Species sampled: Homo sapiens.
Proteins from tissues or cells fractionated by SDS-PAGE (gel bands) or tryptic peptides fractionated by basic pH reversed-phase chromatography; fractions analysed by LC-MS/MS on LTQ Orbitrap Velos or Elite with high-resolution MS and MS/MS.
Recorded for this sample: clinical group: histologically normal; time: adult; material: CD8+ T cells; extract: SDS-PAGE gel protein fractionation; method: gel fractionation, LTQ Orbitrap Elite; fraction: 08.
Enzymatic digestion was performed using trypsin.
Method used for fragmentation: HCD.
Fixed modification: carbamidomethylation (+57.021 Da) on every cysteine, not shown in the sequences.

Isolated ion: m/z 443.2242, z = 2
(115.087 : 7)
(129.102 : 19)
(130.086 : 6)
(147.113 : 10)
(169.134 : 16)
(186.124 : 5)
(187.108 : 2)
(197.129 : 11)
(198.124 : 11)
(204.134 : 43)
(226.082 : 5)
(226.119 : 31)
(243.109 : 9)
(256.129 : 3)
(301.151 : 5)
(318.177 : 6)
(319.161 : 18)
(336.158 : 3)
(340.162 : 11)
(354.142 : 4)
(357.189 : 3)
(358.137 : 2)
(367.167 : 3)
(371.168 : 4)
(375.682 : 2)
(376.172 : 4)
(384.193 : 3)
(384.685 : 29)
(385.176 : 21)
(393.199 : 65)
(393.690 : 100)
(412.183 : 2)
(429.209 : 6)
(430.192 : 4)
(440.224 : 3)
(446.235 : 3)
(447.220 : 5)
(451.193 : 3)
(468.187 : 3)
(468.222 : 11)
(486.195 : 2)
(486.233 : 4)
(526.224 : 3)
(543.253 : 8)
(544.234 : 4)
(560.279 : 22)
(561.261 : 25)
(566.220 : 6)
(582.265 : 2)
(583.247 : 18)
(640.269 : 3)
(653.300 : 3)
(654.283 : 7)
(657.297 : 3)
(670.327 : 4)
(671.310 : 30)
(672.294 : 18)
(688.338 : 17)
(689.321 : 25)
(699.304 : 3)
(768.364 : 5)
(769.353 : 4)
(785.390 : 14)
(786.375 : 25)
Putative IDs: {"VPQNQN[Deamidated]GK": "very likely, 95%"}
Formula: C36H60N12O14; Calculated monoisotopic mass: 884.4352 Da; Explained intensity: 63%; Cleavages seen: 7 of 7; Protein: Nucleolin (NCL, P19338); Residues the ladder does not order: none
Explained peaks: 147.113 y1; 204.134 y2; 319.161 y3; 447.220 y4; 561.261 y5; 689.321 y6; 786.375 y7; 393.690 y7++; 197.129 b2; 129.102 y1-H2O; 130.086 y1-NH3; 186.124 y2-H2O; 187.108 y2-NH3; 301.151 y3-H2O; 429.209 y4-H2O; 430.192 y4-NH3; 544.234 y5-NH3; 672.294 y6-NH3; 769.353 y7-NH3; 385.176 y7-NH3++; 169.134 a2; 198.124 int. PQ-CO; 226.119 int. PQ; 243.109 int. QN; 340.162 int. PQN; 358.137 int. NQN[Deamidated]; 371.168 int. QNQ; 468.222 int. PQNQ; 486.195 int. QNQN[Deamidated]; 583.247 int. PQNQN[Deamidated]; 640.269 int. PQNQN[Deamidated]G